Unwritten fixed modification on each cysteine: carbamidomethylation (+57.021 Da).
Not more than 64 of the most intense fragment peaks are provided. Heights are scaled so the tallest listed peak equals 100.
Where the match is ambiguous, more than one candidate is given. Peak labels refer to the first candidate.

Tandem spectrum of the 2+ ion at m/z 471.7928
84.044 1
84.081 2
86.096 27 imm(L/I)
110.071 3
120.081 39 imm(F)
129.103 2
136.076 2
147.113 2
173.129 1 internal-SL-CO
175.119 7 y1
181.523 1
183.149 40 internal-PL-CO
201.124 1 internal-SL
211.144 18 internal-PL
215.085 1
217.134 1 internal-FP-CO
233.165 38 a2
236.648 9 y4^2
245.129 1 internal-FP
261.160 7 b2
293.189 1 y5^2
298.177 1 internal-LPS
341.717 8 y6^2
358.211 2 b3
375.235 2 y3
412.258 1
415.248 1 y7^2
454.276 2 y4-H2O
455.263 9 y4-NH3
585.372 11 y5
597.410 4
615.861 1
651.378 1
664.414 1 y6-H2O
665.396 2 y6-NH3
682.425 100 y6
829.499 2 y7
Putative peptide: LFPLPSLR
Certainty: 99%
Intensity explained: 94%; Protein: Tetratricopeptide repeat-containing protein (TGME49_287480, S8GH21); Residues: 2977-2984; Protein's organism: Toxoplasma gondii; Observed mass: 941.571 Da

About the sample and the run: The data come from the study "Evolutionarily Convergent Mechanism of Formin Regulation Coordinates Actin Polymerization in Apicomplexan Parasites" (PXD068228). The specimen is from Toxoplasma gondii ME49. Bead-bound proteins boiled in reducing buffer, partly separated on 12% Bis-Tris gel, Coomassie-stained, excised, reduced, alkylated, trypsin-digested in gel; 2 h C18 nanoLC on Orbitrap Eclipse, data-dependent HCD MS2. Digestion protease: trypsin. The peptides were measured on Orbitrap Eclipse.